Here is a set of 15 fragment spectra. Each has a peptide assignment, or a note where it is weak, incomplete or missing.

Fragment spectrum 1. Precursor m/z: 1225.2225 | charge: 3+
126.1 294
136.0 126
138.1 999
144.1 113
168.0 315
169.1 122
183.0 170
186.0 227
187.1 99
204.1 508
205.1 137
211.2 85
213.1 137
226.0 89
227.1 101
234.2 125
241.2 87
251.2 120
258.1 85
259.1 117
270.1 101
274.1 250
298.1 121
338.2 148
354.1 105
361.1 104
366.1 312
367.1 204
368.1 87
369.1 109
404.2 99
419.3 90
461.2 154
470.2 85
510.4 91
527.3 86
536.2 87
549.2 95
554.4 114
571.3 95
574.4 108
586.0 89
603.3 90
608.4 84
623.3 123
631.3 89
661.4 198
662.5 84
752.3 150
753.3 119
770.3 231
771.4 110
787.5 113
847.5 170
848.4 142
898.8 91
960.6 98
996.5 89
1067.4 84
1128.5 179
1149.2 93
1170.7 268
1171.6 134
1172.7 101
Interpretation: no confident match

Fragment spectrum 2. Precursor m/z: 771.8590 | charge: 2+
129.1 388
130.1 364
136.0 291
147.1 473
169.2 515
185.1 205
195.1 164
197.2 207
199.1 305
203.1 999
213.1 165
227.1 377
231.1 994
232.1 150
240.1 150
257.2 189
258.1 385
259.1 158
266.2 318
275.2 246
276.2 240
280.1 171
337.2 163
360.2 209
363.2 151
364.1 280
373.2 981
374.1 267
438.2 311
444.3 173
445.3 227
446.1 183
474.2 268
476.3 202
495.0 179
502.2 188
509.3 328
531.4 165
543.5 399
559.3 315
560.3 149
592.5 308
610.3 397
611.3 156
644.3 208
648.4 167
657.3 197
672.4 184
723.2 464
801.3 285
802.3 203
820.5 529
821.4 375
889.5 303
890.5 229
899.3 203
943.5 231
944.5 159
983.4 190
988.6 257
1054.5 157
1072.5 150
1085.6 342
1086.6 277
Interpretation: TEEPVS(ph)PLTAYQK
Probability correct: 99%
Chemical formula: C65H104N15O26P | Calculated monoisotopic mass: 1541.7015 Da | Protein match: Ankyrin-3 (Ank3, G5E8K5) | Protein positions: 1878-1890 | Residues the ladder does not order: T1-E2, V5-S6, P7-L8
Peak annotations:
- 147.1: y_1
- 275.2: y_2
- 438.2: y_3
- 509.3: y_4
- 610.3: y_5
- 820.5: y_7
- 1086.6: y_9
- 592.5: y_10++
- 231.1: b_2
- 360.2: b_3
- 129.1: y_1-H2O
- 257.2: y_2-H2O
- 889.5: y_8-H3PO4
- 445.3: y_8-H3PO4++
- 988.6: y_9-H3PO4
- 1085.6: y_10-H3PO4
- 672.4: y_12-H3PO4++
- 213.1: b_2-H2O
- 203.1: a_2
- 543.5: y_10-H3PO4++ or y_9++
- 136.0: Y immonium
- 611.3: y_5 13C

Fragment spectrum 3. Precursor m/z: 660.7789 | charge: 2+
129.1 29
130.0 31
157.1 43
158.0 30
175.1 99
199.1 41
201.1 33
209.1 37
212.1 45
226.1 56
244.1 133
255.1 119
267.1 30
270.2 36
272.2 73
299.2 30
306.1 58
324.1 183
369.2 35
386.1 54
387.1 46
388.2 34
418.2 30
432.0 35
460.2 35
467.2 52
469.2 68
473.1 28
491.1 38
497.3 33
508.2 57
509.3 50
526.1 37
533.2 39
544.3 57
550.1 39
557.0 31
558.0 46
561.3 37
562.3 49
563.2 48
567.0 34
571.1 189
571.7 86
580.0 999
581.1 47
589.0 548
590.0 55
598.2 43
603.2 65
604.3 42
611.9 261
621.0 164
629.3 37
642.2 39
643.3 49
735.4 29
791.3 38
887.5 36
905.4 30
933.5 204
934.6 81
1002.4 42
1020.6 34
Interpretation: RS(ph)PTHEM(ox)NPR
Probability correct: 85%
Close rivals: RSPT(ph)HEM(ox)NPR (10%)
Chemical formula: C49H82N19O20PS | Calculated monoisotopic mass: 1319.5442 Da | Protein match: Opalin (Opalin, Q7M750) | Protein positions: 89-98 | Residues the ladder does not order: R1-S2, P3-E6
Peak annotations for the first candidate:
- 175.1: y_1
- 272.2: y_2
- 386.1: y_3
- 533.2: y_4
- 324.1: b_2
- 157.1: y_1-H2O
- 255.1: y_2-NH3
- 369.2: y_3-NH3
- 226.1: b_2-H3PO4
- 306.1: b_2-H2O
- 561.3: b_5-H3PO4
- 642.2: b_5-NH3
- 129.1: a_1
- 611.9: p-H3PO4++

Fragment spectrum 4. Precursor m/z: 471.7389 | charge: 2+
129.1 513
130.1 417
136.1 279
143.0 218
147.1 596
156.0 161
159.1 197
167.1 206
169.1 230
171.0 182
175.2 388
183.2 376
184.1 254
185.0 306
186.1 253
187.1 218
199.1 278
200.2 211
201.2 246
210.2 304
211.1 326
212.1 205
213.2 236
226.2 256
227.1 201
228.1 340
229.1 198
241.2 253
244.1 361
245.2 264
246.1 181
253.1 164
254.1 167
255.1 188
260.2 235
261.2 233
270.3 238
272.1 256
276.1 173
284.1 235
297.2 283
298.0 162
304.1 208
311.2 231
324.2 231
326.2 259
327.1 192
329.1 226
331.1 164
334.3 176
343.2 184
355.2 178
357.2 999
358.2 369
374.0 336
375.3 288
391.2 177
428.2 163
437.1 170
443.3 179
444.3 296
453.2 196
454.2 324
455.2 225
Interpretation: ST(ph)GFIPIK
Probability correct: 70%
Close rivals: S(ph)TGFIPIK (25%)
Protein match: Microtubule-associated protein 1B (Map1b, P14873) | Protein positions: 1457-1464
Peak annotations for the first candidate:
- 147.1: y_1
- 260.2: y_2
- 357.2: y_3
- 326.2: b_3
- 129.1: y_1-H2O
- 171.0: b_2-H3PO4
- 228.1: b_3-H3PO4

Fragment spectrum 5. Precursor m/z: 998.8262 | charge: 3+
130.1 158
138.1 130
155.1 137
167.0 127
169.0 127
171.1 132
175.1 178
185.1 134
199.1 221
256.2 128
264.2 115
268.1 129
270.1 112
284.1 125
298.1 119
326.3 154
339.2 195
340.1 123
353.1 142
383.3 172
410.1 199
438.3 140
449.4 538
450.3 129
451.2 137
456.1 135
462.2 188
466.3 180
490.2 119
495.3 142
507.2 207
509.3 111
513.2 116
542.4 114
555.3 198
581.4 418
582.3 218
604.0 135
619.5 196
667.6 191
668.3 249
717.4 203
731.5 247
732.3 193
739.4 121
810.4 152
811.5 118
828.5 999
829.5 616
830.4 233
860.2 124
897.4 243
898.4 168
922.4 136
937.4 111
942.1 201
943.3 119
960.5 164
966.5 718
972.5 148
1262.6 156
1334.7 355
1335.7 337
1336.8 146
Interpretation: none found

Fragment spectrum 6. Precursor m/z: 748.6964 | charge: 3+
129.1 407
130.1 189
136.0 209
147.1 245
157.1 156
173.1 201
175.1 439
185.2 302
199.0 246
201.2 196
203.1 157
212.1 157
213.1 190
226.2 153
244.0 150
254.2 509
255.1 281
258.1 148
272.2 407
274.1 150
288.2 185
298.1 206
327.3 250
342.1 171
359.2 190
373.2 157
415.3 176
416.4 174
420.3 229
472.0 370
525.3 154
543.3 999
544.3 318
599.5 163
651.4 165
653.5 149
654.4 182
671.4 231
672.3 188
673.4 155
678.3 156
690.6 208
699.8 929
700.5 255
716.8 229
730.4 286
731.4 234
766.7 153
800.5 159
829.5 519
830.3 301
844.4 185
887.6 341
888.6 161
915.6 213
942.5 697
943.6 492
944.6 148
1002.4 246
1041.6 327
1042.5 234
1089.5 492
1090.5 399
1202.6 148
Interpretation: RPPS(ph)PDVIVLSDSEQPSSPR picked at isotope +1
Probability correct: 99%
Chemical formula: C92H152N27O36P | Calculated monoisotopic mass: 2242.0631 Da | Protein match: Transcriptional repressor p66 alpha (Gatad2a, Q8CHY6) | Protein positions: 93-112 | Residues the ladder does not order: R1-P2, P3-D6, P16-S17
Peak annotations:
- 175.1: y_1
- 272.2: y_2
- 359.2: y_3
- 543.3: y_5
- 671.4: y_6
- 800.5: y_7
- 887.6: y_8
- 1002.4: y_9
- 1089.5: y_10
- 1202.6: y_11
- 651.4: y_12++
- 254.2: b_2
- 730.4: b_6
- 829.5: b_7
- 415.3: b_7++
- 942.5: b_8
- 472.0: b_8++
- 1041.6: b_9
- 525.3: y_5-H2O
- 420.3: b_4-H3PO4
- 844.4: b_8-H3PO4
- 129.1: a_1
- 226.2: a_2
- 544.3: y_5 13C
- 830.3: b_7 13C
- 888.6: y_8 13C
- 943.6: b_8 13C
- 1042.5: b_9 13C
- 1090.5: y_10 13C

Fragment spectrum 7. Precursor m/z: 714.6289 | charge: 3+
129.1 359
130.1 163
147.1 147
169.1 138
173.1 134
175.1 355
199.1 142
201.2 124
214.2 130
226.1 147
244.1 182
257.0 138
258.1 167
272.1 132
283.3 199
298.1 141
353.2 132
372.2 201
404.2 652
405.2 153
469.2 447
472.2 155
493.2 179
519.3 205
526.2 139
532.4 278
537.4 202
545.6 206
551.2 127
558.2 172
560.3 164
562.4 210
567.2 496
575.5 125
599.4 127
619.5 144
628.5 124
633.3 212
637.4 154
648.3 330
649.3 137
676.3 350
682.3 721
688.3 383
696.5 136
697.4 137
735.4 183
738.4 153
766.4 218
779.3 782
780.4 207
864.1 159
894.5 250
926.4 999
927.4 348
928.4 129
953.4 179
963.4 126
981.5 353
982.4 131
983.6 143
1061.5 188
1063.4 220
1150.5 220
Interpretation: RGS(ph)GEPAEQSHFMEDGTAR
Probability correct: 99%
Chemical formula: C83H129N28O35PS | Calculated monoisotopic mass: 2140.8633 Da | Protein match: Caskin-1 (Caskin1, Q6P9K8) | Protein positions: 1081-1099 | Residues the ladder does not order: R1-G2, S3-E5, P6-A7, E8-Q9, G16-A18
Peak annotations:
- 175.1: y_1
- 404.2: y_4
- 519.3: y_5
- 648.3: y_6
- 779.3: y_7
- 926.4: y_8
- 1063.4: y_9
- 532.4: y_9++
- 1150.5: y_10
- 526.2: y_14+++
- 214.2: b_2
- 567.2: b_5
- 735.4: b_7
- 469.2: b_5-H3PO4
- 637.4: b_7-H3PO4
- 766.4: b_8-H3PO4
- 981.5: b_10-H3PO4
- 129.1: a_1
- 353.2: a_3
- 633.3: b_12-H3PO4++ or b_17+++
- 405.2: y_4 13C
- 649.3: y_6 13C
- 780.4: y_7 13C
- 927.4: y_8 13C
- 982.4: b_10-H3PO4 13C

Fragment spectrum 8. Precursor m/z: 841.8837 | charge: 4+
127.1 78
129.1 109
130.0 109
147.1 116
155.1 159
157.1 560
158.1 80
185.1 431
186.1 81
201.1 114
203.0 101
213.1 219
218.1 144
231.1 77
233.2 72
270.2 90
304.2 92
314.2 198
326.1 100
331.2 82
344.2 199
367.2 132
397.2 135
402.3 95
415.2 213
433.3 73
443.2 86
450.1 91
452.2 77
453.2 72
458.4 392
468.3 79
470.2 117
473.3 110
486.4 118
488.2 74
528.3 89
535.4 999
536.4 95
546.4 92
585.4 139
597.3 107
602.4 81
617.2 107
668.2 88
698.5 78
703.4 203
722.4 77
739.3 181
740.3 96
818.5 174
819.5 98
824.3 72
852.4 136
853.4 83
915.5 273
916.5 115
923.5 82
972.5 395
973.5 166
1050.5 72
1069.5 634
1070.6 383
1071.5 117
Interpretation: ALETMAEQTTDVVHS(ph)PSTDTTPGPDTEAALAK
Probability correct: 50%
Close rivals: ALETMAEQTTDVVHSPSTDTT(ph)PGPDTEAALAK (15%); ALETMAEQTTDVVHSPS(ph)TDTTPGPDTEAALAK (10%); ALETMAEQTT(ph)DVVHSPSTDTTPGPDTEAALAK (10%); other (15%)
Protein match: Microtubule-associated protein 4 (Map4, P27546) | Protein positions: 240-271
Peak annotations for the first candidate:
- 147.1: y_1
- 218.1: y_2
- 331.2: y_3
- 402.3: y_4
- 473.3: y_5
- 602.4: y_6
- 703.4: y_7
- 818.5: y_8
- 915.5: y_9
- 458.4: y_9++
- 972.5: y_10
- 1069.5: y_11
- 535.4: y_11++
- 185.1: b_2
- 314.2: b_3
- 415.2: b_4
- 546.4: b_5
- 617.2: b_6
- 488.2: b_9++
- 129.1: y_1-H2O
- 585.4: y_6-NH3
- 397.2: b_4-H2O
- 528.3: b_5-H2O
- 157.1: a_2
- 819.5: y_8 13C
- 916.5: y_9 13C
- 973.5: y_10 13C
- 1070.6: y_11 13C

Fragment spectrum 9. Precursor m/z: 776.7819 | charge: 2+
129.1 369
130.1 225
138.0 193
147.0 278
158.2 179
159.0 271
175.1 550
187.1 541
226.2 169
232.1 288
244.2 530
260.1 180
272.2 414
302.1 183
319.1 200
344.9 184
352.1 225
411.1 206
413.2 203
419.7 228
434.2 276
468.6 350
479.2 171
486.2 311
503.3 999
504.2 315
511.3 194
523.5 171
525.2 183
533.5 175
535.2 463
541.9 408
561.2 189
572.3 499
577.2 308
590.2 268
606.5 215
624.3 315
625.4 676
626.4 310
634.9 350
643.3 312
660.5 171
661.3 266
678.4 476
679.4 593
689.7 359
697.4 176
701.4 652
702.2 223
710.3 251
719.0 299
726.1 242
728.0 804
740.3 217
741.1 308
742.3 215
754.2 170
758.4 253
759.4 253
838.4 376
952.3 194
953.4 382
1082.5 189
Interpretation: GEGEEDHES(ph)PSSGR
Probability correct: 99%
Chemical formula: C56H86N19O31P | Calculated monoisotopic mass: 1551.5475 Da | Protein match: E3 ubiquitin-protein ligase RNF146 (Rnf146, Q9CZW6) | Protein positions: 266-279 | Residues the ladder does not order: G1-E2, E4-D6, E8-S9, P10-S11
Peak annotations:
- 175.1: y_1
- 232.1: y_2
- 319.1: y_3
- 503.3: y_5
- 468.6: y_8++
- 187.1: b_2
- 244.2: b_3
- 754.2: b_7
- 158.2: y_1-NH3
- 302.1: y_3-NH3
- 572.3: y_6-H3PO4
- 701.4: y_7-H3PO4
- 838.4: y_8-H3PO4
- 953.4: y_9-H3PO4
- 1082.5: y_10-H3PO4
- 541.9: y_10-H3PO4++
- 606.5: y_11-H3PO4++
- 634.9: y_12-H3PO4++
- 226.2: b_3-H2O
- 952.3: b_9-H3PO4
- 525.2: b_10-H3PO4++
- 159.0: a_2
- 728.0: p-H3PO4++
- 504.2: y_5 13C
- 702.2: y_7-H3PO4 13C

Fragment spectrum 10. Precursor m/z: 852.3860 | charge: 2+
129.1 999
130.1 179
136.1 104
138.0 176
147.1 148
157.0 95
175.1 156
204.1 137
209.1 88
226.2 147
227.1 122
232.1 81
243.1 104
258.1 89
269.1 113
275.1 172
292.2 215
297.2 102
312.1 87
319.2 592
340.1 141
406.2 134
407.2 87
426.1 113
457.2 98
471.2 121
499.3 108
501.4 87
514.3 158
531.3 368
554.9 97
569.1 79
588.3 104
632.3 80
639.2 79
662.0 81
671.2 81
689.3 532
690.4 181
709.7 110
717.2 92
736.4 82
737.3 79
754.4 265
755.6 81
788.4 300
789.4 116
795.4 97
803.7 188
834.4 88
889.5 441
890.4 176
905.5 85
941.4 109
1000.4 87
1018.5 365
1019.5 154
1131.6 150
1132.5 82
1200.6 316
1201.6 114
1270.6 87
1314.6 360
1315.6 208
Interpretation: YKNS(ph)LETVGTPDSGR
Probability correct: 99%
Chemical formula: C68H111N20O29P | Calculated monoisotopic mass: 1702.7563 Da | Protein match: Synaptotagmin-7 (Syt7, Q9R0N7) | Protein positions: 49-63 | Residues the ladder does not order: Y1-K2
Peak annotations:
- 175.1: y_1
- 232.1: y_2
- 319.2: y_3
- 531.3: y_5
- 632.3: y_6
- 689.3: y_7
- 788.4: y_8
- 889.5: y_9
- 1018.5: y_10
- 1131.6: y_11
- 292.2: b_2
- 406.2: b_3
- 1270.6: b_11
- 157.0: y_1-H2O
- 1000.4: y_10-H2O
- 1200.6: y_12-H3PO4
- 1314.6: y_13-H3PO4
- 275.1: b_2-NH3
- 588.3: b_5-H3PO4
- 690.4: y_7 13C
- 789.4: y_8 13C
- 890.4: y_9 13C
- 1019.5: y_10 13C
- 1132.5: y_11 13C
- 1201.6: y_12-H3PO4 13C
- 1315.6: y_13-H3PO4 13C

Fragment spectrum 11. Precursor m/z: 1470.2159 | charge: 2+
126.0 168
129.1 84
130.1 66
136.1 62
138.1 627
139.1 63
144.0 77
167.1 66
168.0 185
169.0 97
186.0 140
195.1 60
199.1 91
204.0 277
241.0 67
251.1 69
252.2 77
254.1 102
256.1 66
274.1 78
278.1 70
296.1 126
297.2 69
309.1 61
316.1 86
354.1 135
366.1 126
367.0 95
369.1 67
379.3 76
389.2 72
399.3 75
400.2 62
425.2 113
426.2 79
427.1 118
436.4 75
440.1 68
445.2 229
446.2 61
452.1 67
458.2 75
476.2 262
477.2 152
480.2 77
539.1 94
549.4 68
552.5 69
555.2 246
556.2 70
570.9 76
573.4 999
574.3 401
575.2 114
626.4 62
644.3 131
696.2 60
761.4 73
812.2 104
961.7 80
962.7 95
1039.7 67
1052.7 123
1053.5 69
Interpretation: no reliable match

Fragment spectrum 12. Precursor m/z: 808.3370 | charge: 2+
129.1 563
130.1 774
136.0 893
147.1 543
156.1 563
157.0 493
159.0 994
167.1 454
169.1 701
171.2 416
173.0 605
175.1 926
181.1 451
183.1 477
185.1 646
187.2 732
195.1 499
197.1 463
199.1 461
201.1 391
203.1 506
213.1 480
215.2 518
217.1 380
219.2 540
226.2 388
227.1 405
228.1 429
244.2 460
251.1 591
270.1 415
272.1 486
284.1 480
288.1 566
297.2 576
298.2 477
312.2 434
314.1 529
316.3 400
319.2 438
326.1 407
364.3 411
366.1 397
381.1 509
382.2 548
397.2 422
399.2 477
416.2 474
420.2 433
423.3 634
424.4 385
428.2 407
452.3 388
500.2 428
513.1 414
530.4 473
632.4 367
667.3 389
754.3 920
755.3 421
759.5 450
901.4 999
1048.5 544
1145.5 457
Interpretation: not identified

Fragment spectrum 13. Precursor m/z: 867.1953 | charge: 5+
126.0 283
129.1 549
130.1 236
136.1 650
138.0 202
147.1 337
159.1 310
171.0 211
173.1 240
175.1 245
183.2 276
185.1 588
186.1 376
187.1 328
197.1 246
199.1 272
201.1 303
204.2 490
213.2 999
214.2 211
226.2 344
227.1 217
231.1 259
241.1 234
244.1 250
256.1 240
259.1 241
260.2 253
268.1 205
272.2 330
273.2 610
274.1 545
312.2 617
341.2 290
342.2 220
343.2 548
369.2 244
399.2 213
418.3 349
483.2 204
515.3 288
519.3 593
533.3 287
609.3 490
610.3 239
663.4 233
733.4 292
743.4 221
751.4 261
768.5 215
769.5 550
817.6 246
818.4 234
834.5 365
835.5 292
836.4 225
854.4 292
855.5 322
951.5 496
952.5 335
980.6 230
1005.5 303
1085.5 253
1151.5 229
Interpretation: unknown

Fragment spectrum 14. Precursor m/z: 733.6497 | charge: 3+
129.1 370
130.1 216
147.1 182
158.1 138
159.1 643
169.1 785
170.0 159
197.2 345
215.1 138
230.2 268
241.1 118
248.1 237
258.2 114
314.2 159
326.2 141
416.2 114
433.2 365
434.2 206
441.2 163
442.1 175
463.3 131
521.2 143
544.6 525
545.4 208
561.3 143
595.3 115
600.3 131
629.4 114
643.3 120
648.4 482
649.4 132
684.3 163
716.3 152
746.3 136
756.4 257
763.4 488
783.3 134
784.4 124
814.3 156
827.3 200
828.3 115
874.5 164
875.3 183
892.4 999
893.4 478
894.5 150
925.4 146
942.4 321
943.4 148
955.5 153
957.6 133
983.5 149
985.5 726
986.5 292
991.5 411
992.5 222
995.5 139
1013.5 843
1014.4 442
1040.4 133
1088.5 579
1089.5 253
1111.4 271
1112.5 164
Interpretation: WASS(ph)REDAGAPVEDSQGQTK
Probability correct: 55%
Close rivals: WAS(ph)SREDAGAPVEDSQGQTK (45%)
Protein match: Secretogranin-1 (Chgb, P16014) | Protein positions: 97-116
Peak annotations for the first candidate:
- 147.1: y_1
- 248.1: y_2
- 433.2: y_4
- 561.3: y_5
- 648.4: y_6
- 763.4: y_7
- 892.4: y_8
- 991.5: y_9
- 1088.5: y_10
- 544.6: y_10++
- 258.2: b_2
- 983.5: b_8
- 1040.4: b_9
- 1111.4: b_10
- 129.1: y_1-H2O
- 416.2: y_4-NH3
- 814.3: b_7-H3PO4
- 942.4: b_9-H3PO4
- 1013.5: b_10-H3PO4
- 230.2: a_2 or y_2-H2O
- 159.1: W immonium
- 649.4: y_6 13C
- 893.4: y_8 13C
- 943.4: b_9-H3PO4 13C
- 992.5: y_9 13C
- 1014.4: b_10-H3PO4 13C
- 1089.5: y_10 13C
- 1112.5: b_10 13C

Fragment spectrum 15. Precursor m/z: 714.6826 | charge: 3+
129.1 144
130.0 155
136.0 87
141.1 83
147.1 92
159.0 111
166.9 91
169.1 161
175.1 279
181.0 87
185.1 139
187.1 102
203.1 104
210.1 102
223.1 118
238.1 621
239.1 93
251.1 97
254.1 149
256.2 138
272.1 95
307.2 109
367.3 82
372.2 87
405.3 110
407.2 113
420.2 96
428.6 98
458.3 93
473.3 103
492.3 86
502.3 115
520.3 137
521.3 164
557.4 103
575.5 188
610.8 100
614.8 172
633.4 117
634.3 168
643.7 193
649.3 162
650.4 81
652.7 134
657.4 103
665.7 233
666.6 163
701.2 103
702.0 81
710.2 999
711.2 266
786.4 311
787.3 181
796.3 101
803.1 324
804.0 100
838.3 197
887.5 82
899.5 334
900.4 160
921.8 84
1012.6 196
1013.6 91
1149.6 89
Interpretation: TTS(ph)PASVPTAHLIHQTTGSR
Probability correct: 85%
Close rivals: TTSPAS(ph)VPTAHLIHQTTGSR (5%)
Chemical formula: C87H145N28O33P | Calculated monoisotopic mass: 2141.0266 Da | Protein match: Rho GTPase-activating protein 21 (Arhgap21, Q6DFV3) | Protein positions: 313-332 | Residues the ladder does not order: S3-A5, S6-V7, P8-T9, T17-S19
Peak annotations for the first candidate:
- 175.1: y_1
- 420.2: y_4
- 521.3: y_5
- 649.3: y_6
- 786.4: y_7
- 899.5: y_8
- 1012.6: y_9
- 1149.6: y_10
- 575.5: y_10++
- 610.8: y_11++
- 710.2: y_13++
- 803.1: y_15++
- 203.1: b_2
- 185.1: b_2-H2O
- 272.1: b_3-H3PO4
- 650.4: y_6 13C
- 787.3: y_7 13C
- 900.4: y_8 13C
- 1013.6: y_9 13C

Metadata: In terms of species, the sample is from Mus musculus. Instrument: Orbitrap Fusion Lumos. Fragment tolerance: 0.5 m/z.